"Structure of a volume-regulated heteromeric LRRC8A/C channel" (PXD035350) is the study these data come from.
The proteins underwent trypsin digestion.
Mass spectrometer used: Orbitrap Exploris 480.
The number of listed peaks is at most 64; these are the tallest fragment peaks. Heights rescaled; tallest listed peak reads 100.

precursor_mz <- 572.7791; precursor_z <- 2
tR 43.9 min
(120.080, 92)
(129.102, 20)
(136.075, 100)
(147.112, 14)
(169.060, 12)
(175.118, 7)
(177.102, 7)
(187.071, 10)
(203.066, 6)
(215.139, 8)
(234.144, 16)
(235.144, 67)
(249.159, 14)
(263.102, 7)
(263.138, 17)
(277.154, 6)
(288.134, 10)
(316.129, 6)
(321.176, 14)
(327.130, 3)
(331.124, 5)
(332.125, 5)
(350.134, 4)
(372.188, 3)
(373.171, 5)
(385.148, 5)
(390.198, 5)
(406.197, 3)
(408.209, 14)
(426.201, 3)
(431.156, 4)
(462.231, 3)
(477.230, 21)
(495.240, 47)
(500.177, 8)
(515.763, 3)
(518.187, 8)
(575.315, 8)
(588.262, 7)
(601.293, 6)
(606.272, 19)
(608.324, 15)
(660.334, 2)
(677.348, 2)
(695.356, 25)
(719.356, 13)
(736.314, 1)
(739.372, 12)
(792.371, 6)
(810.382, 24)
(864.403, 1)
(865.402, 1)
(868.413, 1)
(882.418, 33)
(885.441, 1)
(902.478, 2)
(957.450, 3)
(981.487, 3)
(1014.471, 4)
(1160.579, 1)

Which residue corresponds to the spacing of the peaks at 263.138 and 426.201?
Delta = 163.063; match: tyrosine (Y) (residue mass 163.063).

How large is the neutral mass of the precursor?
(m/z − 1.00728) × 2 = 1143.544 Da.

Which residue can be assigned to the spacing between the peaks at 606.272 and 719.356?
Subtraction gives 113.084, which matches the residue mass of leucine or isoleucine (L/I) (113.084).

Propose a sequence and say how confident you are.
YVYIESQDK
How sure: 99%

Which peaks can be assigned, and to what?
y1 (147.112) | y3 (390.198) | y4 (477.230) | y5 (606.272) | y6 (719.356) | y7 (882.418) | y8 (981.487) | b2 (263.138) | b3 (426.201) | y1-H2O (129.102) | y3-H2O (372.188) | y3-NH3 (373.171) | y5-H2O (588.262) | y7-H2O (864.403) | b7-H2O (865.402) | a2 (235.144) | int YI-CO (249.159) | int YI (277.154) | int SQD (331.124) | int YIE (406.197) | immonium Y (136.075)

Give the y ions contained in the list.
y1, y3, y4, y5, y6, y7 and y8.